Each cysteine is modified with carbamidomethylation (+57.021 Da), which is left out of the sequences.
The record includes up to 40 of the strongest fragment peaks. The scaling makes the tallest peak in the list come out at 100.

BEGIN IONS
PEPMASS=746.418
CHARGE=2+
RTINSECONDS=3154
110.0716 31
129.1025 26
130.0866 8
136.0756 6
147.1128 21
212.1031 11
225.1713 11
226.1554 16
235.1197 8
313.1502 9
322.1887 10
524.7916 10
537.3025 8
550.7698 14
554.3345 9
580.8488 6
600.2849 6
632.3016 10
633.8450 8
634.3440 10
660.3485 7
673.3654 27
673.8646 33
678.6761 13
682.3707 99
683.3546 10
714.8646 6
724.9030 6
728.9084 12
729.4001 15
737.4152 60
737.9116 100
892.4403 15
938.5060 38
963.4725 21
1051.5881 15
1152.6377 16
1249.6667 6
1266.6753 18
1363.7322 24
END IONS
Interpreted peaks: y1+ = 147.1128, y8+ = 938.5060, y9+ = 1051.5881, y10+ = 1152.6377, y11+ = 1266.6753, y11++ = 633.8450, y12+ = 1363.7322, y12++ = 682.3707, b2+ = 226.1554, b5+ = 554.3345, b12++ = 673.3654, y1-H2O+ = 129.1025, y1-NH3+ = 130.0866, b3-H2O+ = 322.1887, b5-NH3+ = 537.3025, precursor-H2O++ = 737.4152, precursor-NH3++ = 737.9116, PN internal = 212.1031, PNT internal = 313.1502, immonium Y = 136.0756, y11++ isotope = 634.3440, b12++ isotope = 673.8646
Candidate peptides: {"KPNTLGSNTRLYK": "99%"}
Elemental formula: C65H110N20O20
Matched intensity: 73%

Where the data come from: Material from Homo sapiens was analysed. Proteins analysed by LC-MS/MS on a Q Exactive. Sample details: method: Q Exactive, LC-MS/MS. Protease used: trypsin. Spectra were acquired by HCD fragmentation.